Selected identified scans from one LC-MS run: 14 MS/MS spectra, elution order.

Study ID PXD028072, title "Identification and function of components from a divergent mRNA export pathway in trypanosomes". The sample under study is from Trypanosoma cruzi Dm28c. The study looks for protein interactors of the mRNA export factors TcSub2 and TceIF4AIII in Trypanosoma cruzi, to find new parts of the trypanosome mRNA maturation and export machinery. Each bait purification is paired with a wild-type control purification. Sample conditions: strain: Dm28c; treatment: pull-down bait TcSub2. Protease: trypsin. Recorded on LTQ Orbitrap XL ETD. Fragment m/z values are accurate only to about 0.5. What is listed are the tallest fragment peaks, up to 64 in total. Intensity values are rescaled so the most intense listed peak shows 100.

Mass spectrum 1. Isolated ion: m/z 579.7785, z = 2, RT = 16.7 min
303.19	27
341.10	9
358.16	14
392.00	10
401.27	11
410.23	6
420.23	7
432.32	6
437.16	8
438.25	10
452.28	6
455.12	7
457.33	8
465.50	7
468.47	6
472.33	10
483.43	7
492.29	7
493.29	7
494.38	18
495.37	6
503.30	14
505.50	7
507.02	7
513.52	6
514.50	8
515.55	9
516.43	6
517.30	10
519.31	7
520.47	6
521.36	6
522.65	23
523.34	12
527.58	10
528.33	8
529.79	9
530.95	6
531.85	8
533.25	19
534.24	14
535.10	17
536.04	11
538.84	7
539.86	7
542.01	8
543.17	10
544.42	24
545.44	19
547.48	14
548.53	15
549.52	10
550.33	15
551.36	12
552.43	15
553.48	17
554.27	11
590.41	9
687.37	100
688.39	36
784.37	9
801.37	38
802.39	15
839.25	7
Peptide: NGGENPSAEKR
Match probability: 99%
Formula: C45H75N17O19 | Error: -0.1 ppm | Bond coverage: 7 of 10 | Neutral mass: 1157.542 Da
Peak annotations: y2+ at 303.19 | b4-NH3+ at 341.10 | b4+ at 358.16 | y7++ at 401.27 | y3+ at 432.32 | b5-NH3+ at 455.12 | y9++ at 494.38 | y4+ at 503.30 | y5+ at 590.41 | y6+ at 687.37 | y6+ iso1 at 688.39 | y7-NH3+ at 784.37 | y7+ at 801.37 | y7+ iso1 at 802.39 | b9-NH3+ at 839.25

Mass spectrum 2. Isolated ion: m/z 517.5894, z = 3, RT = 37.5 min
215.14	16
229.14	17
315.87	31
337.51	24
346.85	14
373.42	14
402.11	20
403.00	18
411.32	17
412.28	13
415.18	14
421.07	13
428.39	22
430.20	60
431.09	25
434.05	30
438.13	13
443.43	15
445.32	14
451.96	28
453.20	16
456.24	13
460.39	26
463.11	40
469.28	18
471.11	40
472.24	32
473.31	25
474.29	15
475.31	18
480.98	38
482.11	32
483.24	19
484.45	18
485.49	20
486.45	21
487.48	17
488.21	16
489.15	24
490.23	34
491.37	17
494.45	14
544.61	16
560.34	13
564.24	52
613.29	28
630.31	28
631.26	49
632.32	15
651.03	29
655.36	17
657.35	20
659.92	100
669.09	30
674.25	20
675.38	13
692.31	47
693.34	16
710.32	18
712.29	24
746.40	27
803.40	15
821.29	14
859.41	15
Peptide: ITSISEVEQTDNSK
Match probability: 99%
Formula: C63H107N17O28 | Error: -0.5 ppm | Bond coverage: 7 of 13 | Neutral mass: 1549.746 Da
Peak annotations: b2+ at 215.14 | y7++ at 411.32 | b4+ at 415.18 | b8++ at 430.20 | y4+ at 463.11 | b9++ at 494.45 | y5+ at 564.24 | b6-H2O+ at 613.29 | b6+ at 631.26 | b6+ iso1 at 632.32 | y12++ at 669.09 | y6-H2O+ at 674.25 | y6+ at 692.31 | y6+ iso1 at 693.34 | y7+ at 821.29 | b8+ at 859.41

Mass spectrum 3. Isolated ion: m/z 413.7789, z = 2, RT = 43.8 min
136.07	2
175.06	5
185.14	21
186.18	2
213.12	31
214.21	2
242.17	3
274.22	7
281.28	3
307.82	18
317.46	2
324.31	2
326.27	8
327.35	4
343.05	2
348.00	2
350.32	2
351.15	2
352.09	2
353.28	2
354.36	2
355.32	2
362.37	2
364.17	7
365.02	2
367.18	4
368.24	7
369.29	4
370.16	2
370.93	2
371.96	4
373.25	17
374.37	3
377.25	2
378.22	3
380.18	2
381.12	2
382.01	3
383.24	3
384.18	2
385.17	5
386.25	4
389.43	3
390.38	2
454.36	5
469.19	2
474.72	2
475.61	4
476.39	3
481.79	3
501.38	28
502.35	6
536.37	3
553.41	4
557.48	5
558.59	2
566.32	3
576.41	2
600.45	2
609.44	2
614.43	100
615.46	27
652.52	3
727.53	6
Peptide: VLLQVVR
Match probability: 99%
Formula: C38H71N11O9 | Error: -0.5 ppm | Bond coverage: 6 of 6 | Neutral mass: 825.543 Da
Peak annotations: y1+ at 175.06 | a2+ at 185.14 | b2+ at 213.12 | y2+ at 274.22 | y5++ at 307.82 | b3+ at 326.27 | y3-H2O+ at 355.32 | y3+ at 373.25 | y3+ iso1 at 374.37 | b4+ at 454.36 | y4+ at 501.38 | y4+ iso1 at 502.35 | b5-NH3+ at 536.37 | b5+ at 553.41 | y5+ at 614.43 | y5+ iso1 at 615.46 | b6+ at 652.52 | y6+ at 727.53

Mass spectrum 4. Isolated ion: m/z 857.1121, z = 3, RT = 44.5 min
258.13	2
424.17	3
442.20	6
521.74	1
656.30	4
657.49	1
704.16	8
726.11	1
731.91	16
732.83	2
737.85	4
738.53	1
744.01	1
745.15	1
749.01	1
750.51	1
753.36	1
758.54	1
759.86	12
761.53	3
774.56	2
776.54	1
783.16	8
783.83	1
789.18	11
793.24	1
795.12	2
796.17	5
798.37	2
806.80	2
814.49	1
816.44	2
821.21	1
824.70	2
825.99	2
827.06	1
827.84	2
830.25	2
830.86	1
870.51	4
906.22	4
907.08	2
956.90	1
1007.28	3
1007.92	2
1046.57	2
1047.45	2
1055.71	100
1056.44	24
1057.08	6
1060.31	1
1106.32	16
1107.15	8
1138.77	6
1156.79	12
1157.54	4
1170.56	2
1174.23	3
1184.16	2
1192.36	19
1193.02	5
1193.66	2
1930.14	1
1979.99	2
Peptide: SVATTPTTAAGVVAATEKDAAPQQQR
Match probability: 99%
Formula: C107H181N33O40 | Error: +0.0 ppm | Bond coverage: 8 of 25 | Neutral mass: 2568.314 Da
Peak annotations: b5-H2O+ at 442.20 | y5+ at 656.30 | y5+ iso1 at 657.49 | y21+++ at 704.16 | y22-H2O+++ at 731.91 | y22+++ at 737.85 | y24-H2O+++ at 789.18 | y7+ at 798.37 | y16-H2O++ at 825.99 | y17++ at 870.51 | y18++ at 906.22 | y20++ at 1007.28 | y21++ at 1055.71 | y22++ at 1106.32 | b13-H2O+ at 1138.77 | y23++ or b13+ at 1156.79 | y24++ at 1192.36

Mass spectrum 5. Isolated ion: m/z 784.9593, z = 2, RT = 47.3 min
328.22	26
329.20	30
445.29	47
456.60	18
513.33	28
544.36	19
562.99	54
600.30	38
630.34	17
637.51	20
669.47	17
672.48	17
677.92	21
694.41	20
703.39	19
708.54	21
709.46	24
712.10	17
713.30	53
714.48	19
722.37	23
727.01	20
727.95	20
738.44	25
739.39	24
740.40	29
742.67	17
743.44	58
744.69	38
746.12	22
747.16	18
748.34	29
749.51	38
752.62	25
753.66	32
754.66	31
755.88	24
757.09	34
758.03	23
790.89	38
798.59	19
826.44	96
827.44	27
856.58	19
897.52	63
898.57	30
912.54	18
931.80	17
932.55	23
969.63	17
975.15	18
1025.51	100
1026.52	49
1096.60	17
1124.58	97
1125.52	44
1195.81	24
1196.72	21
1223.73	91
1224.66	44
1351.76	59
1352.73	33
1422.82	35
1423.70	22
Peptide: ITNRDIIAQVVQAK
Match probability: 99%
Formula: C68H121N21O21 | Error: -0.3 ppm | Bond coverage: 11 of 13 | Neutral mass: 1567.904 Da
Peak annotations: y3-H2O+ at 328.22 | b3+ at 329.20 | y4+ at 445.29 | b9++ at 513.33 | y5+ at 544.36 | b10++ at 562.99 | b5+ at 600.30 | y6+ at 672.48 | y12++ at 677.92 | b13++ at 712.10 | b6+ at 713.30 | b6+ iso1 at 714.48 | y7+ at 743.44 | b7+ at 826.44 | b7+ iso1 at 827.44 | y8+ at 856.58 | b8+ at 897.52 | b8+ iso1 at 898.57 | y9+ at 969.63 | b9+ at 1025.51 | b9+ iso1 at 1026.52 | a10+ at 1096.60 | b10+ at 1124.58 | b10+ iso1 at 1125.52 | b11+ at 1223.73 | b11+ iso1 at 1224.66 | b12+ at 1351.76 | b12+ iso1 at 1352.73 | b13+ at 1422.82 | b13+ iso1 at 1423.70

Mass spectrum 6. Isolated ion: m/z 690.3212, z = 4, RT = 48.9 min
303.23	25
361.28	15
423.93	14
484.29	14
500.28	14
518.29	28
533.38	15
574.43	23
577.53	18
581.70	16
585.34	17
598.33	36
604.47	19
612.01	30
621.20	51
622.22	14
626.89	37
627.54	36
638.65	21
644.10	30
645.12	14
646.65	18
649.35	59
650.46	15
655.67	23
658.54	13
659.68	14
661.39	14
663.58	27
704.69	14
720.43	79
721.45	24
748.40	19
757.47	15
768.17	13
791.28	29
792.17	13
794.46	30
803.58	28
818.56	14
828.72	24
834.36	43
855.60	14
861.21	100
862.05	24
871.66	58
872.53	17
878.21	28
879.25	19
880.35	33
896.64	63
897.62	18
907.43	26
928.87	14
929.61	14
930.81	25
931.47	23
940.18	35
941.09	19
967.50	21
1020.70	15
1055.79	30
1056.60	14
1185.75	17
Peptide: KAFEAWLC[+57.0215]RPTSSADASC[+57.0215]AMEIEK
Match probability: 99%
Formula: C117H184N32O39S3 | Error: -0.1 ppm | Bond coverage: 10 of 23 | Neutral mass: 2757.256 Da
Peak annotations: b7++ at 423.93 | y8++ at 484.29 | y4-H2O+ at 500.28 | y4+ at 518.29 | y10++ at 577.53 | b16+++ at 598.33 | y5+ at 649.35 | y5+ iso1 at 650.46 | y6+ at 720.43 | y6+ iso1 at 721.45 | b13++ at 768.17 | b14-H2O++ at 794.46 | b14++ at 803.58 | b15++ at 861.21 | y7+ at 880.35 | b16++ at 896.64 | b17++ at 940.18 | y8+ at 967.50 | b19++ at 1055.79 | b21++ at 1185.75

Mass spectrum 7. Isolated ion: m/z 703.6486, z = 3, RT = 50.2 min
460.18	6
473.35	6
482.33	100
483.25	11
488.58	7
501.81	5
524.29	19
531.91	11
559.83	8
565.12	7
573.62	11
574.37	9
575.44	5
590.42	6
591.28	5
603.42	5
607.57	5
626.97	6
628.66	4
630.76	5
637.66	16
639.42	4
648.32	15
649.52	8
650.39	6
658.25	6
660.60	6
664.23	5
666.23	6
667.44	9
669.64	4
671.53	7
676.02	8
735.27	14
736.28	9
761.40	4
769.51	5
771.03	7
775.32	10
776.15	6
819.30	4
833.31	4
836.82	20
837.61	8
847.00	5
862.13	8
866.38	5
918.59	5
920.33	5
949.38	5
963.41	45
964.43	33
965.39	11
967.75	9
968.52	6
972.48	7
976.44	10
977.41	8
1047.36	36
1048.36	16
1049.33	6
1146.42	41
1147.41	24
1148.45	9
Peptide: GAGPYGGMGGNGAVPMSGMEGVR
Match probability: 90%
Formula: C86H137N27O29S3 | Error: +0.1 ppm | Bond coverage: 8 of 22 | Neutral mass: 2107.924 Da
Peak annotations: y9++ at 482.33 | b13++ at 524.29 | y10++ at 531.91 | b14++ at 573.62 | y6+ at 648.32 | y7+ at 735.27 | y16++ at 775.32 | y8+ at 866.38 | y9+ at 963.41 | y9+ iso1 at 964.43 | b22++ at 967.75 | b12+ at 976.44 | b12+ iso1 at 977.41 | b13+ at 1047.36 | b13+ iso1 at 1048.36 | b14+ at 1146.42 | b14+ iso1 at 1147.41

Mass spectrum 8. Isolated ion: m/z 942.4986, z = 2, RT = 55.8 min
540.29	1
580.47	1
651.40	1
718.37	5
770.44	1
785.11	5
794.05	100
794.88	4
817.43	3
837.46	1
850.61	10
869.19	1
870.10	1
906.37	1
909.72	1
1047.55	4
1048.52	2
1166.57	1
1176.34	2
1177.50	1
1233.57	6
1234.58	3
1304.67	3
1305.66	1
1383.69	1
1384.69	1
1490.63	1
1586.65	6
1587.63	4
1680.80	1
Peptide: AIIPGGAAGETEVC[+57.0215]LQLGK
Match probability: 99%
Formula: C81H138N22O27S | Error: +0.2 ppm | Bond coverage: 8 of 18 | Neutral mass: 1882.983 Da
Peak annotations: y5-H2O+ at 540.29 | b8+ at 651.40 | y6+ at 718.37 | y16-H2O++ at 785.11 | y16++ at 794.05 | y7+ at 817.43 | b10+ at 837.46 | y17++ at 850.61 | y9+ at 1047.55 | y9+ iso1 at 1048.52 | b13+ at 1166.57 | y11+ at 1233.57 | y11+ iso1 at 1234.58 | y12+ at 1304.67 | y12+ iso1 at 1305.66 | y16+ at 1586.65 | y16+ iso1 at 1587.63 | b17+ at 1680.80

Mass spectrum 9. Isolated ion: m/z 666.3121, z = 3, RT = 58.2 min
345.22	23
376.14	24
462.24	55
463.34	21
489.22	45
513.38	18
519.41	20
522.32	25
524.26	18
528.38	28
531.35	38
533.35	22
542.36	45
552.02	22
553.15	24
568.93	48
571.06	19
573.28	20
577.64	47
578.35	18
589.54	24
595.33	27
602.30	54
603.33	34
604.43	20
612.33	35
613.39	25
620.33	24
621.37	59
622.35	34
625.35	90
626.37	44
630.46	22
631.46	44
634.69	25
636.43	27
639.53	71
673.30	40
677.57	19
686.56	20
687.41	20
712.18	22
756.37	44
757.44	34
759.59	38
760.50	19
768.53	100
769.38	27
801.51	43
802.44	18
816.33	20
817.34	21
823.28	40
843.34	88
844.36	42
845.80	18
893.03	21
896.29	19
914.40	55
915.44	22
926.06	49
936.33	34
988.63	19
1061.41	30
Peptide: EAHADGGNALFASMYPAFK
Match probability: 99%
Formula: C90H129N23O27S | Error: -0.2 ppm | Bond coverage: 10 of 18 | Neutral mass: 1995.914 Da
Peak annotations: y4+ at 462.24 | y4+ iso1 at 463.34 | y9-H2O++ at 522.32 | b5+ at 524.26 | y9++ at 531.35 | b11-H2O++ at 533.35 | b11++ at 542.36 | a6+ at 553.15 | b12++ at 577.64 | b13++ at 621.37 | y5+ at 625.35 | y5+ iso1 at 626.37 | y6+ at 756.37 | b15++ at 768.53 | b16++ at 817.34 | b9+ at 823.28 | y7+ at 843.34 | y7+ iso1 at 844.36 | y8+ at 914.40 | y8+ iso1 at 915.44 | b18++ at 926.06 | b10+ at 936.33 | y9+ at 1061.41

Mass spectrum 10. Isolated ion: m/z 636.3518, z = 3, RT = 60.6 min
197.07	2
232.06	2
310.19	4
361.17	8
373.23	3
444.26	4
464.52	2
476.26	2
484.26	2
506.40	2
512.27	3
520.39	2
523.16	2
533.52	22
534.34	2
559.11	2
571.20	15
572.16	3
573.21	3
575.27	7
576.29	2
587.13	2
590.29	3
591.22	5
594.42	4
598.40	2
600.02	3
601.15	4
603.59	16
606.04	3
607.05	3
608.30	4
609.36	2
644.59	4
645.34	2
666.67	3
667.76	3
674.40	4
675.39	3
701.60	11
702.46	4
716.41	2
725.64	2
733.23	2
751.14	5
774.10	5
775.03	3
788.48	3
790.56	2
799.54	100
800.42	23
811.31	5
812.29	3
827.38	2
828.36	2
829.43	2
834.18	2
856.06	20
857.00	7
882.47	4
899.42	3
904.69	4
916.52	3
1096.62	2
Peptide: VPLPVLTAAYAHVVDEGR
Match probability: 99%
Formula: C87H139N23O25 | Error: +1.2 ppm | Bond coverage: 12 of 17 | Neutral mass: 1906.034 Da
Peak annotations: b2+ at 197.07 | y2+ at 232.06 | b3+ at 310.19 | y3+ at 361.17 | y4+ at 476.26 | b5+ at 506.40 | y15+++ at 533.52 | y16+++ at 571.20 | y5+ at 575.27 | y5+ iso1 at 576.29 | y11++ at 594.42 | y17+++ at 603.59 | y6+ at 674.40 | y13++ at 701.60 | b14++ at 716.41 | b15++ at 774.10 | y15++ at 799.54 | y7+ at 811.31 | y16++ at 856.06 | y8+ at 882.47 | b11+ at 1096.62

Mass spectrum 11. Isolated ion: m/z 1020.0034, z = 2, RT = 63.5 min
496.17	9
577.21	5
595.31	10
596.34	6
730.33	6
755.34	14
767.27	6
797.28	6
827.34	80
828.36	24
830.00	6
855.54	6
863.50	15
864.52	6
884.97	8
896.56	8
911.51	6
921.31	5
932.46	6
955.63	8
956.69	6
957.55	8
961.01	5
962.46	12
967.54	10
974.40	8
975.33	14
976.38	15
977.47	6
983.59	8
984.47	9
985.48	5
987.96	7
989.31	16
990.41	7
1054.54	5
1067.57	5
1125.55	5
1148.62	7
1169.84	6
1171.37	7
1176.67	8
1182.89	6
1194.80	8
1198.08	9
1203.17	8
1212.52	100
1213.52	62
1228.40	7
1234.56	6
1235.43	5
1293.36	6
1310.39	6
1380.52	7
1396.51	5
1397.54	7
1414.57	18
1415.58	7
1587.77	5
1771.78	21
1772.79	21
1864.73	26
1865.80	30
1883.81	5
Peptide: [-17.0265]-QRPFISDSYVGFNALADR
Match probability: 90%
Formula: C92H135N25O28 | Error: +0.7 ppm | Bond coverage: 8 of 17 | Neutral mass: 2037.992 Da
Peak annotations: y14-H2O++ at 755.34 | b7+ at 827.34 | b7+ iso1 at 828.36 | y8+ at 863.50 | y8+ iso1 at 864.52 | y17-H2O++ at 955.63 | y9+ at 962.46 | y10+ at 1125.55 | b10+ at 1176.67 | y11+ at 1212.52 | y11+ iso1 at 1213.52 | b12+ at 1380.52 | y13-H2O+ at 1396.51 | y13-NH3+ at 1397.54 | y13+ at 1414.57 | y13+ iso1 at 1415.58 | y16+ at 1771.78 | y16+ iso1 at 1772.79 | b17+ at 1864.73 | b17+ iso1 at 1865.80

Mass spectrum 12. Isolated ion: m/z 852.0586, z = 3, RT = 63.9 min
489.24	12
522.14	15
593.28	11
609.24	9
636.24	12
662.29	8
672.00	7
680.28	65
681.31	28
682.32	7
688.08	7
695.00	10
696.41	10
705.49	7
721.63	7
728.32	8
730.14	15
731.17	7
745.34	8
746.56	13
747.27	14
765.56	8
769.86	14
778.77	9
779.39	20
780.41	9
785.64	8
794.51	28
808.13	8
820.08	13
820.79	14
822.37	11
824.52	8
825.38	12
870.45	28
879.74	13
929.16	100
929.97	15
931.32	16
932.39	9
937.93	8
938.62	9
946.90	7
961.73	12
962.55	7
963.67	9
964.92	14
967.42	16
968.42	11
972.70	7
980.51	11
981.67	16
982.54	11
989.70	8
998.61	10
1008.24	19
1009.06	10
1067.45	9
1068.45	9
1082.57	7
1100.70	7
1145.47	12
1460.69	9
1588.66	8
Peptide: [-17.0265]-QTSPTEEELFDKAQSTVSAMDTR
Match probability: 99%
Formula: C106H168N28O43S | Error: -0.0 ppm | Bond coverage: 10 of 22 | Neutral mass: 2553.154 Da
Peak annotations: y4+ at 522.14 | y5+ at 593.28 | b6-H2O+ at 609.24 | y6-H2O+ at 662.29 | y6+ at 680.28 | y6+ iso1 at 681.31 | b12++ at 695.00 | y13-H2O++ at 696.41 | y13++ at 705.49 | a7+ at 728.32 | y14-H2O++ at 769.86 | y14++ at 778.77 | y7+ at 779.39 | y7+ iso1 at 780.41 | b14++ at 794.51 | b17-H2O++ at 929.16 | b17++ at 937.93 | y17++ at 964.92 | y9+ at 967.42 | y9+ iso1 at 968.42 | b18++ at 981.67 | b20++ at 1082.57 | b10+ at 1145.47

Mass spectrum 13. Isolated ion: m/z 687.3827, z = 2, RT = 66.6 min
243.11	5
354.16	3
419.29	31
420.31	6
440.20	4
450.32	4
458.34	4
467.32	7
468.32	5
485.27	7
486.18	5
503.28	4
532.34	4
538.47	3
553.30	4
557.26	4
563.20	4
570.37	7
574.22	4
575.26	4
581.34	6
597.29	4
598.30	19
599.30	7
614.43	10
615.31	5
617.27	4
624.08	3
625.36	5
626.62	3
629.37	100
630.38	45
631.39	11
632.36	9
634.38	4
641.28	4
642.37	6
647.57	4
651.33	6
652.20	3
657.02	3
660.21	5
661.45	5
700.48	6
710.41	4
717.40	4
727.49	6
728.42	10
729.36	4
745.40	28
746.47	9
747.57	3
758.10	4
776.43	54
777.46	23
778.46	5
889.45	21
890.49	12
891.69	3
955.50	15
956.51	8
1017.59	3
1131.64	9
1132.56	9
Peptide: IEGGQLFPLPFR
Match probability: 99%
Formula: C66H100N16O16 | Error: +0.4 ppm | Bond coverage: 7 of 11 | Neutral mass: 1372.751 Da
Peak annotations: b2+ at 243.11 | y3+ at 419.29 | y3+ iso1 at 420.31 | b5-H2O+ at 467.32 | b5+ at 485.27 | y4+ at 532.34 | a6+ at 570.37 | b6-NH3+ at 581.34 | b6+ at 598.30 | b6+ iso1 at 599.30 | y5+ at 629.37 | y5+ iso1 at 630.38 | a7+ at 717.40 | b7-NH3+ at 728.42 | b7-NH3+ iso1 at 729.36 | b7+ at 745.40 | b7+ iso1 at 746.47 | y6+ at 776.43 | y6+ iso1 at 777.46 | y7+ at 889.45 | y7+ iso1 at 890.49 | b9+ at 955.50 | b9+ iso1 at 956.51 | y8+ at 1017.59 | y10+ at 1131.64

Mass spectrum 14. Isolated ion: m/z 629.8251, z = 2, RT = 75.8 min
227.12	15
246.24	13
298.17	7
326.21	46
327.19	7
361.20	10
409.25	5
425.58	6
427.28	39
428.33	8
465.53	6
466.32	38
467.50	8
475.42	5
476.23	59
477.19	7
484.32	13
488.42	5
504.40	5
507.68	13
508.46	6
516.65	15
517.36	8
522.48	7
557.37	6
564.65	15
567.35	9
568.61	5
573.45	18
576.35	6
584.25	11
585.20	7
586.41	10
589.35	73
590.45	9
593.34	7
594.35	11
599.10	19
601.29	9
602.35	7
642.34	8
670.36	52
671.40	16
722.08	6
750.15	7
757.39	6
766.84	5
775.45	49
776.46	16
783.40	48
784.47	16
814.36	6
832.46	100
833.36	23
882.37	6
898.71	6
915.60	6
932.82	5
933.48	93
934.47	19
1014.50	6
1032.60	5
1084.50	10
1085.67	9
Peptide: [+42.0106]-ALVTGWIDDAR
Match probability: 99%
Formula: C56H87N15O18 | Error: +0.2 ppm | Bond coverage: 10 of 10 | Neutral mass: 1257.636 Da
Peak annotations: b2+ at 227.12 | y2+ at 246.24 | a3+ at 298.17 | b3+ at 326.21 | y3+ at 361.20 | b4-H2O+ at 409.25 | b4+ at 427.28 | b4+ iso1 at 428.33 | b5-H2O+ at 466.32 | b5-H2O+ iso1 at 467.50 | y4+ at 476.23 | y4+ iso1 at 477.19 | b5+ at 484.32 | y10++ at 573.45 | y5+ at 589.35 | y5+ iso1 at 590.45 | a6+ at 642.34 | b6+ at 670.36 | b6+ iso1 at 671.40 | y6-H2O+ at 757.39 | y6+ at 775.45 | y6+ iso1 at 776.46 | b7+ at 783.40 | b7+ iso1 at 784.47 | y7-H2O+ at 814.36 | y7+ at 832.46 | y7+ iso1 at 833.36 | y8-H2O+ at 915.60 | y8+ at 933.48 | y8+ iso1 at 934.47 | y9-H2O+ at 1014.50 | y9+ at 1032.60 | b10+ at 1084.50